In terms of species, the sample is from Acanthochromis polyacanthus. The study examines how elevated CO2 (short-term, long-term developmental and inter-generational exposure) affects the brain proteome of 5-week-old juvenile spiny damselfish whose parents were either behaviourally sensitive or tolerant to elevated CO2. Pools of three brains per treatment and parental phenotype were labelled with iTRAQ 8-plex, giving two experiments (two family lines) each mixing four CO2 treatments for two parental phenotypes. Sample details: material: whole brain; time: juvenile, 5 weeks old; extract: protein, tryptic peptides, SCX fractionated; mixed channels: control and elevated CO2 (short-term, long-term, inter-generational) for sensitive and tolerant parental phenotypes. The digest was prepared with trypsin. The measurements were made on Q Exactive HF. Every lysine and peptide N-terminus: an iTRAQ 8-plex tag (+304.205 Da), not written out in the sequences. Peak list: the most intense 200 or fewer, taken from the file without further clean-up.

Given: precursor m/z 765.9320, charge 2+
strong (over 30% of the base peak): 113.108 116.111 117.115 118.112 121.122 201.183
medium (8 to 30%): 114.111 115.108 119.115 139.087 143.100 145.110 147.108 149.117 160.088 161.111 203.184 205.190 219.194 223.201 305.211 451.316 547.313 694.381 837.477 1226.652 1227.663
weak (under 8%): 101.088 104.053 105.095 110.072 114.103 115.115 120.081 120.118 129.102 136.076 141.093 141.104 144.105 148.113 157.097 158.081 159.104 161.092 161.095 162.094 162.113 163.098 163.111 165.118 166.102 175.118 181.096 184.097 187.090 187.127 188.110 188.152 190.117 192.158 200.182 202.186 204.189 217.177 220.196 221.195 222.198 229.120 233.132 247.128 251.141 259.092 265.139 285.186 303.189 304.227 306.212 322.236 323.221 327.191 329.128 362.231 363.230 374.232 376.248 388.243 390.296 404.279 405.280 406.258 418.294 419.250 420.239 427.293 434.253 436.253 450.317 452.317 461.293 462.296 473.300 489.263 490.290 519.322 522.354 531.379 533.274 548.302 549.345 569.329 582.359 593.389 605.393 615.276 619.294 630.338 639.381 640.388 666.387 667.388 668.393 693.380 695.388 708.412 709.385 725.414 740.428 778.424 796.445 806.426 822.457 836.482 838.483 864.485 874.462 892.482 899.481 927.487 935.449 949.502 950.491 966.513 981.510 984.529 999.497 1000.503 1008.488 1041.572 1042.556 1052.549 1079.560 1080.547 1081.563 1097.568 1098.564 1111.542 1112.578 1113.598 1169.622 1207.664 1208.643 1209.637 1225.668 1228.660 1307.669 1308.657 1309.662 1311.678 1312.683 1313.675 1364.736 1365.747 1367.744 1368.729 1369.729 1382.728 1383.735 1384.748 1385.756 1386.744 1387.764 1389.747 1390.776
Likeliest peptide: GGAGFPTGMK, 99%
Modifications: only the fixed ones
Molecular formula: C54[13C]14H111N17[15N]2O18S
Calculated mass: 1529.8486 Da
Precursor mass error: +0.6 ppm
Intensity explained: 55%
Cleavages seen: 9 of 9
Order not fixed by the main ion series: none
Ion assignments: 104.053 -> M immonium | 113.108 -> reporter | 114.103 -> reporter | 114.111 -> reporter | 115.108 -> reporter | 115.115 -> reporter | 116.111 -> reporter | 117.115 -> reporter | 118.112 -> reporter | 119.115 -> reporter | 120.118 -> reporter | 121.122 -> reporter | 305.211 -> tag ion | 306.212 -> tag ion 13C | 362.231 -> b1 | 363.230 -> b1 13C | 419.250 -> b2 | 451.316 -> y1 | 452.317 -> y1 13C | 462.296 -> a3 | 490.290 -> b3 | 519.322 -> a4 | 547.313 -> b4 | 582.359 -> y2 | 639.381 -> y3 | 640.388 -> y3 13C | 666.387 -> a5 | 667.388 -> a5 13C | 668.393 -> a5 13C2 | 694.381 -> b5 | 695.388 -> b5 13C | 740.428 -> y4 | 837.477 -> y5 | 838.483 -> y5 13C | 864.485 -> a7 | 874.462 -> b7-H2O | 892.482 -> b7 | 949.502 -> b8 | 1041.572 -> y7 | 1052.549 -> a9 | 1080.547 -> b9 | 1169.622 -> y9